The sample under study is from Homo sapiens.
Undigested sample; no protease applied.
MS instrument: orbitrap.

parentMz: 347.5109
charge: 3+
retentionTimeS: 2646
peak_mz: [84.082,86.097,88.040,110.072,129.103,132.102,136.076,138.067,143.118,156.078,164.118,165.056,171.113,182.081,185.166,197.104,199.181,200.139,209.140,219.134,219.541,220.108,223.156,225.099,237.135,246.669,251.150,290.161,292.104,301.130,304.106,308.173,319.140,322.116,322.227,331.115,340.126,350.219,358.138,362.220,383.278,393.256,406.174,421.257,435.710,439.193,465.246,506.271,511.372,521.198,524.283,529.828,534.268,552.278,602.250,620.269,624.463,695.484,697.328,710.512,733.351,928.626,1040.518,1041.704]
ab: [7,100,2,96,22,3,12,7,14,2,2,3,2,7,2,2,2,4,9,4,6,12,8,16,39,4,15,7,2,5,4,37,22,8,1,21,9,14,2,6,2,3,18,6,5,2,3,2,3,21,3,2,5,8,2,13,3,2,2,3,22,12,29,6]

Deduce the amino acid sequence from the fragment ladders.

The 3+ precursor ion, m/z 347.5109, has neutral mass 1039.511 Da.

Start at 19.018 (water plus a proton) and follow the y series from the C-terminus:
y1 182.081: +163.063 = Y
y2 319.140: +137.059 = H
y3 406.174: +87.034 = S
y4 521.198: +115.024 = D
y5 620.269: +99.071 = V
y6 733.351: +113.082 = L/I
From the last y ion to the whole peptide (MH+): 307.17 = unidentified residues

The b-ion series, read from the N-terminus, with a start of 1.007 (one proton):
b2 171.113: +170.106 = possibly A + V, or G + L/I
b3 308.173: +137.060 = H
b4 421.257: +113.084 = L/I

Result: {170.106}HLVDSHY, incomplete where a mass is shown. L stands for leucine or isoleucine, which have the same mass.

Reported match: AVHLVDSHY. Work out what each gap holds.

AV accounts for the 170.106 gap (calc. 170.106).
The peptide's calculated mass is 1039.509 Da.

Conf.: 0.99
Assignments: 86.097 L/I immonium, 110.072 H immonium, 237.135 VH internal, 308.173 b3, 1040.518 precursor, 319.140 y2, 733.351 y6, 521.198 y4, 406.174 y3, 225.099 SH internal, 251.150 HL internal, 143.118 a2, 350.219 VHL internal, 620.269 y5, 136.076 Y immonium, 340.126 DSH internal, 209.140 VH-CO internal, 223.156 HL-CO internal, 322.116 DSH-H2O internal, 182.081 y1, 290.161 b3-H2O, 421.257 b4, 435.710 y7^2, 301.130 y2-H2O, 465.246 HLVD internal, 439.193 VDSH internal, 197.104 SH-CO internal, 171.113 b2, 88.040 D immonium